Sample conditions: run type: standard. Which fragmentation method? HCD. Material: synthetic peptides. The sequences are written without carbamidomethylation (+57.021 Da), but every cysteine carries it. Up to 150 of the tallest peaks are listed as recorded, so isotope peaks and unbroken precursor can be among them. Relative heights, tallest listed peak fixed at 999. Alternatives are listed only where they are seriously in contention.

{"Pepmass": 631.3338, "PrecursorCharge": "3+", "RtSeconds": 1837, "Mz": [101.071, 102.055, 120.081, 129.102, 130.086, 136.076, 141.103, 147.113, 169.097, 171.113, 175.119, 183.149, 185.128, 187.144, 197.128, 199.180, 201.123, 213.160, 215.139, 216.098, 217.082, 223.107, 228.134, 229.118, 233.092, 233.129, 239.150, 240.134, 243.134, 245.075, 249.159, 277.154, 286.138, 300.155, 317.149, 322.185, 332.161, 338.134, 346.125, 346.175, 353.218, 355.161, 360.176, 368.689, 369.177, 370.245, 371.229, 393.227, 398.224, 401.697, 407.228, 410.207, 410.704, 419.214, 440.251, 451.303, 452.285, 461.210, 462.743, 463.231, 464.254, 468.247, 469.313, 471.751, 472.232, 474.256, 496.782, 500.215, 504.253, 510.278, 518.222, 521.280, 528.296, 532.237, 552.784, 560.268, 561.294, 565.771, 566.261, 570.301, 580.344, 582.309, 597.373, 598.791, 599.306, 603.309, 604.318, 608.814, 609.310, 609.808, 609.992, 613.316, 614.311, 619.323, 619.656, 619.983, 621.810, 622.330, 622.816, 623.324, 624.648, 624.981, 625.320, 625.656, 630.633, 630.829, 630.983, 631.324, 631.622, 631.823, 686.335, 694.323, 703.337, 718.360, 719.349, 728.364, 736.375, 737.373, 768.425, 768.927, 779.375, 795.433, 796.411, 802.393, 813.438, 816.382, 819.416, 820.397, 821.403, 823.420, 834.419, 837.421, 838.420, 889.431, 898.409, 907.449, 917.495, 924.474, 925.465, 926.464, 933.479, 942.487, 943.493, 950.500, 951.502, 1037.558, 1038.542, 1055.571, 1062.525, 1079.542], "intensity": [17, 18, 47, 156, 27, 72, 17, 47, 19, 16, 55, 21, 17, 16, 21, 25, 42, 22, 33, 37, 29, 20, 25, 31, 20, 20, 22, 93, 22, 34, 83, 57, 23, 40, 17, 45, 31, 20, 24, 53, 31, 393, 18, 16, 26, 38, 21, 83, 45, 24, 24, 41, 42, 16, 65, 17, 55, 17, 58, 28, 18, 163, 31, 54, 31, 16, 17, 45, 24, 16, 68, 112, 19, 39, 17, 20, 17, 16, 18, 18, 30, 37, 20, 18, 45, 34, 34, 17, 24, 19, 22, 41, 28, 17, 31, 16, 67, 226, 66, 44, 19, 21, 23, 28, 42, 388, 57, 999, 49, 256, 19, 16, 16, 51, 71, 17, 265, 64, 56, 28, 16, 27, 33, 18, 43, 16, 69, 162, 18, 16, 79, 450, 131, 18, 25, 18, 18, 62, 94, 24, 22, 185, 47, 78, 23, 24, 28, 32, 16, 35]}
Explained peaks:
ion	m/z
y1	175.119
y2	322.185
y3	393.227
y4	521.280
y5	622.330
y6	736.375
y6 2+	368.689
y7	837.421
y7 2+	419.214
y8	950.500
y9	1079.542
b3	370.245
b4	469.313
b5	597.373
b7	813.438
b7 2+	407.228
b8	942.487
b8 2+	471.751
b9	1055.571
b9 2+	528.296
y4-NH3	504.253
y5-H2O	604.318
y6-H2O	718.360
y6-NH3	719.349
y6-NH3 2+	360.176
y7-H2O	819.416
y7-NH3	820.397
y7-H2O 2+	410.207
y7-NH3 2+	410.704
y8-NH3	933.479
y9-NH3	1062.525
y12-H2O 2+	703.337
b2-H2O	239.150
b2-NH3	240.134
b2-H2O 2+	120.081
b3-NH3	353.218
b4-H2O	451.303
b4-NH3	452.285
b5-NH3	580.344
b7-H2O	795.433
b7-NH3	796.411
b7-H2O 2+	398.224
b8-H2O	924.474
b8-NH3	925.465
b8-H2O 2+	462.743
b8-NH3 2+	463.231
b9-H2O	1037.558
b9-NH3	1038.542
b10-NH3 2+	570.301
a1	101.071
int. IT-CO	187.144
int. IT-H2O	197.128
int. IV	213.160
int. IT	215.139
int. TN	216.098
int. TD	217.082
int. VQ	228.134
int. EI	243.134
int. DE	245.075
int. TDE	346.125
Imm-E	102.055
y6 isotope	737.373
y7-NH3 isotope	821.403
y7 isotope	838.420
b8-NH3 isotope	926.464
b8 isotope	943.493
y8 isotope	951.502
Interpretation: QKIVQTDEITNTQAFR [0.99]
Formula: C81H134N24O28
Theoretical neutral mass: 1890.9799 Da
Precursor error: -0.2 ppm
Bonds covered: 12 of 15
Measured neutral mass: 1890.980 Da
Order not shown by the fragments: Q1-I3, T6-D7